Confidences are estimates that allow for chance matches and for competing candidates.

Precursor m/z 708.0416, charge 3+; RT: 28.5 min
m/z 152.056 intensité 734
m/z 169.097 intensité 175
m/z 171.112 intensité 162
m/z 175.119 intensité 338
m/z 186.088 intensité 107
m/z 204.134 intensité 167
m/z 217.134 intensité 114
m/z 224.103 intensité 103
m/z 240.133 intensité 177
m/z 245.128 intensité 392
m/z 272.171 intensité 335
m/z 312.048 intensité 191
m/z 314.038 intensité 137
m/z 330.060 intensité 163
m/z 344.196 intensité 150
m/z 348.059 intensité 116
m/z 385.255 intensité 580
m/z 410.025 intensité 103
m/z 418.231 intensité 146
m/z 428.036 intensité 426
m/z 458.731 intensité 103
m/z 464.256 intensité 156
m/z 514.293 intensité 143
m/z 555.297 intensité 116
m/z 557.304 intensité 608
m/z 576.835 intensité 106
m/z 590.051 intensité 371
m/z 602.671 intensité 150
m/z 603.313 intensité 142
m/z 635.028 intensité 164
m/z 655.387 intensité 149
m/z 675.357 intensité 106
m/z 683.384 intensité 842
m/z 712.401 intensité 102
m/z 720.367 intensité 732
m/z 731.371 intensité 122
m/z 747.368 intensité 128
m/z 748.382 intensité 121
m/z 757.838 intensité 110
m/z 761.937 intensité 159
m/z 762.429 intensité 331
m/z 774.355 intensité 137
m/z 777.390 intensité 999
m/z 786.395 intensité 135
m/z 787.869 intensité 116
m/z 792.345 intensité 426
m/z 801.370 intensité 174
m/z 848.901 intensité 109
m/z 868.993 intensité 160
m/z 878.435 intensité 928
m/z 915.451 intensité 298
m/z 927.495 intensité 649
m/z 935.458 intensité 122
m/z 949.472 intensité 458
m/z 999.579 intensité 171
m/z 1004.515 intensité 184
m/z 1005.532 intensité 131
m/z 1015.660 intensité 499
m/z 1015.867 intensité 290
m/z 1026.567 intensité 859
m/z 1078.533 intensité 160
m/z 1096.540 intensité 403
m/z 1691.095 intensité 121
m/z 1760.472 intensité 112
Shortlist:
- LREQGVPFVFATGYGDLPR (0.99)
Chemical formula: C98H148N26O27
Error: +1.1 ppm
Intensity explained: 53%
Bonds covered: 11 of 18
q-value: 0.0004
Species: Caulobacter vibrioides
Neutral mass: 2121.103 Da
Residues the ladder does not order: L1-V6, P7-F8, G15-D16
Ions assigned:
y1	175.119
int. QG	186.088
int. PF-CO	217.134
int. PF	245.128
y2	272.171
int. VPF	344.196
y3	385.255
b8 2+	464.256
y5	557.304
a6	655.387
b6	683.384
y6	720.367
b7-H2O	762.429
y7	777.390
y8	878.435
b8	927.495
y9	949.472
b9	1026.567
y10-H2O	1078.533
y10	1096.540

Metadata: Derived from Caulobacter vibrioides NA1000. Digestion enzyme: trypsin. Acquisition: HCD on Q Exactive.